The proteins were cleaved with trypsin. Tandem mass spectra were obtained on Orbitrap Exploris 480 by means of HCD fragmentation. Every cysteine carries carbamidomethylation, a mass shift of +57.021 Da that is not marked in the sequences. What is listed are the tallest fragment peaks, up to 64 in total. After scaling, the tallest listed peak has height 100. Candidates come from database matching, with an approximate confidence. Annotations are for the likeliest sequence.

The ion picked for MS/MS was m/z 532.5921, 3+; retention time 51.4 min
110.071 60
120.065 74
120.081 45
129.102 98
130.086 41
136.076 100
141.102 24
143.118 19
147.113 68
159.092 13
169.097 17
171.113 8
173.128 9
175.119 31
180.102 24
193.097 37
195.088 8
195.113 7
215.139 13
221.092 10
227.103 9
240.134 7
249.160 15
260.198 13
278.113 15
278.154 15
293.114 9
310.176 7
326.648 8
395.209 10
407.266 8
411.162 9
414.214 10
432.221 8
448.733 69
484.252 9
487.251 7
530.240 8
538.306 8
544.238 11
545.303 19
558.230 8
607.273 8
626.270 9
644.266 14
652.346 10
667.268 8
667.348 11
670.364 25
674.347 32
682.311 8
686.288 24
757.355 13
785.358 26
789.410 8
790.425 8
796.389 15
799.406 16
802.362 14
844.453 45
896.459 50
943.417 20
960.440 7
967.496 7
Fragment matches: immonium Y at 136.076; y1 at 120.065; immonium H at 110.071; b8 at 943.417; a2 at 249.160; b5 at 644.266; b6 at 757.355; y2-H2O at 215.139; b3 at 414.214; b11++ at 682.311
Candidates:
#1 IYHDDLGEKYEIT	0.80
Observed mass: 1594.754 Da